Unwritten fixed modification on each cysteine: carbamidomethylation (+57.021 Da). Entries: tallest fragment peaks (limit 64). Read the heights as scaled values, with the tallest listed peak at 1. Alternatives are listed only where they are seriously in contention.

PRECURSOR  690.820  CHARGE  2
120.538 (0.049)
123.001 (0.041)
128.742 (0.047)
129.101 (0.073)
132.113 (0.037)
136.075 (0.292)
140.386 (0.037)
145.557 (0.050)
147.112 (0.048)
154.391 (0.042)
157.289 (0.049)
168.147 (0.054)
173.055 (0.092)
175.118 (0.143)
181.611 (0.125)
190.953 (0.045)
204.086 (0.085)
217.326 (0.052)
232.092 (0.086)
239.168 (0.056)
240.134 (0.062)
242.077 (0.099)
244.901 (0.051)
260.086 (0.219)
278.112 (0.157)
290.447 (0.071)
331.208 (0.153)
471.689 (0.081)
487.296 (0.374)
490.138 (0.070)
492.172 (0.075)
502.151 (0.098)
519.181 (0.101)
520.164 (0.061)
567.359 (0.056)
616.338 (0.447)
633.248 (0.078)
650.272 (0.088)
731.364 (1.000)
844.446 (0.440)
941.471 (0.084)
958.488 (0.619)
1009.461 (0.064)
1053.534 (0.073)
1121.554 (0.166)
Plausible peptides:
1) DGSYNIDQ[+0.9840]GVGVR [99%]
Explained intensity: 75%
Order not fixed by the main ion series: D1-G2, G9-V10, G11-V12
Ions assigned: 731.36 = y(7), 958.49 = y(9), 616.34 = y(6), 844.45 = y(8), 487.30 = y(5), 136.08 = immonium Y, 260.09 = b(3), 1121.55 = y(10), 278.11 = internal YN, 331.21 = y(3), 175.12 = y(1), 519.18 = b(5)-H2O, 242.08 = b(3)-H2O, 173.06 = b(2), 650.27 = b(6), 232.09 = a(3), 941.47 = y(9)-NH3, 633.25 = b(6)-NH3, 520.16 = b(5)-NH3

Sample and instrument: The enzyme used for digestion was trypsin. Acquired on Orbitrap Fusion Lumos with HCD.